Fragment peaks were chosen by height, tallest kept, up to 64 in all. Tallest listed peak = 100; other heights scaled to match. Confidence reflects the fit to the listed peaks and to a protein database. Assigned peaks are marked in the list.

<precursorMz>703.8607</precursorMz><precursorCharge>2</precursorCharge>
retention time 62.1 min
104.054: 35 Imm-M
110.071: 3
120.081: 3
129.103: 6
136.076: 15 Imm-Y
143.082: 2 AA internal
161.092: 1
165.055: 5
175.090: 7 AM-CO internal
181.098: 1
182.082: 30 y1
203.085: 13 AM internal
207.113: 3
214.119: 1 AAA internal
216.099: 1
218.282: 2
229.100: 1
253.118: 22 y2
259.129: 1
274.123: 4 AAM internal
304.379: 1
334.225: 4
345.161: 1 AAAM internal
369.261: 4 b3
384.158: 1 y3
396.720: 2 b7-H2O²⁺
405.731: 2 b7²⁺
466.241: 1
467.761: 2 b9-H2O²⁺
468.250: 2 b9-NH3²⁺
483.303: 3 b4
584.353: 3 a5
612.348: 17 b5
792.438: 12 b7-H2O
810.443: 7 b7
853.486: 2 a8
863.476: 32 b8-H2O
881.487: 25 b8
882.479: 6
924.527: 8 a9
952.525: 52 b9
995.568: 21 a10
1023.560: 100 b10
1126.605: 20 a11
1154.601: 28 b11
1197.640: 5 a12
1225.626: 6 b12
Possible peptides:
1. RVINEPTAAAMAY: 99%
Molecular formula: C61H99N17O19S | Monoisotopic mass: 1405.7024 Da | Mass error: +3.2 ppm | Backbone bonds with an ion: 9 of 12 | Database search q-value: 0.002 | Order not fixed by the main ion series: R1-I3, P6-T7

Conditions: The sample was prepared from Homo sapiens. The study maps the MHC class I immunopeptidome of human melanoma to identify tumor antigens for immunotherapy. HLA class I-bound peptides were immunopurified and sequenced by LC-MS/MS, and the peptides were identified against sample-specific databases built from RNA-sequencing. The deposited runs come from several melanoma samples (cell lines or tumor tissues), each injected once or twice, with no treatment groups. Sample conditions: extract: MHC class I immunoprecipitated peptides. The peptides were measured without protease digestion. The data come from orbitrap.